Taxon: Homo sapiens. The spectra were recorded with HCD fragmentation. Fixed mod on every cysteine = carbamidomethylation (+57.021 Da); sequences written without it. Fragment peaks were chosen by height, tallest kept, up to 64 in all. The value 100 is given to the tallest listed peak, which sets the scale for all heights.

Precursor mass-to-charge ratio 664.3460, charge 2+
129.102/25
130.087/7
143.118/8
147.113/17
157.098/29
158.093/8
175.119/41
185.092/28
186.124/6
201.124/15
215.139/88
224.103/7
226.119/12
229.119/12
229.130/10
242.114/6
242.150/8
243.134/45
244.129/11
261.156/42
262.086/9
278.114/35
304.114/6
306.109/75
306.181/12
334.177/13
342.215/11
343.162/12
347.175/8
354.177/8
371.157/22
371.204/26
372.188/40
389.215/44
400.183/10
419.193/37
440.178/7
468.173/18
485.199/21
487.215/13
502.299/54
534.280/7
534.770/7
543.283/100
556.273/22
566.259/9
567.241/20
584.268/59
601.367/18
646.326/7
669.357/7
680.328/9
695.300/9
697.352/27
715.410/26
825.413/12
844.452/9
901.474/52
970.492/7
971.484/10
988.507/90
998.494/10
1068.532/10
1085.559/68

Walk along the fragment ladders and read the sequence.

In neutral form, the 2+ precursor at m/z 664.3460 has a mass of 1326.677 Da.

y series from the C-terminal end, starting value H2O + H+ (19.018):
y1 147.113: +128.095 = K
y2 261.156: +114.043 = N
y3 389.215: +128.059 = Q
y4 502.299: +113.084 = L/I
y5 601.367: +99.068 = V
y6 715.410: +114.043 = N
y7 844.452: +129.042 = E
y8 901.474: +57.022 = G
y9 988.507: +87.033 = S
y10 1085.559: +97.052 = P
Whole peptide (MH+) minus the last y ion: 242.13 = a gap, perhaps E + L/I, or K + N

Sequence with mass gaps: (242.13 Da)PSGENVLQNK. L = Leu or Ile.

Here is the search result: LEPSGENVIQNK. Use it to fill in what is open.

LE weighs 242.127, for the gap of 242.13.
Total: 1326.678 Da calculated, 1326.677 Da from the precursor.

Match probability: 0.99
Peaks accounted for:
543.283  y10^2
988.507  y9
215.139  a2
1085.559  y10
584.268  internal-PSGENV
502.299  y4
901.474  y8
243.134  b2
389.215  y3
261.156  y2
372.188  y3-NH3
157.098  internal-PS-CO
185.092  internal-PS
715.410  y6
371.204  y3-H2O
129.102  y1-H2O
371.157  internal-EPSG
485.199  internal-PSGEN
601.367  y5
147.113  y1
343.162  internal-ENV
244.129  y2-NH3
971.484  y9-NH3
1068.532  y10-NH3
400.183  internal-GENV
844.452  y7
242.150  internal-IQ
970.492  y9-H2O
130.087  y1-NH3
224.103  internal-PSG-H2O
534.770  y10-NH3^2
534.280  y10-H2O^2
242.114  internal-PSG